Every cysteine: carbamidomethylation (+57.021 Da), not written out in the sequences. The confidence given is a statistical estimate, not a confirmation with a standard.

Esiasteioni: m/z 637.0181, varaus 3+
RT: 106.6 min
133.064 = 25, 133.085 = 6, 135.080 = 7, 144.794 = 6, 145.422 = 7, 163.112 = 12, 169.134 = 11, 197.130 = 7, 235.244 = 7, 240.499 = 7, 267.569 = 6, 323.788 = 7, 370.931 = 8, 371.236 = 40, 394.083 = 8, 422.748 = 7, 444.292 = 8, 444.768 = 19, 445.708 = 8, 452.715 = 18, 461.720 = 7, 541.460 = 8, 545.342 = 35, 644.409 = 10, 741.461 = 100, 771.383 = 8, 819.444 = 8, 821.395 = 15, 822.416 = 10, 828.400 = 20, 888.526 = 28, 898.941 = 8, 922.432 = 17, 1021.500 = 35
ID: IGPM[Oxidation]EAIATVFPVTGLVR with a sodium ion in place of a proton (+21.982 Da) (unlocalised), low, 40%
Precursor neutral mass: 1908.032 Da
Interpreted peaks: y7+ at 741.461 | y7++ at 371.236 | y5+ at 545.342 | b10+ at 1021.500 | y8+ at 888.526 | y8++ at 444.768 | b9+ at 922.432 | b8+ at 821.395 | int. PV-CO at 169.134 | y6+ at 644.409 | y4+ at 444.292 | int. PV at 197.130

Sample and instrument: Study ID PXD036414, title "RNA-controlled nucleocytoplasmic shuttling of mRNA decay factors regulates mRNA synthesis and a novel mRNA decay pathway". The sample was obtained from Saccharomyces cerevisiae. Digestion of the proteins employed trypsin. The instrument in this experiment was Q Exactive; ions were fragmented by HCD.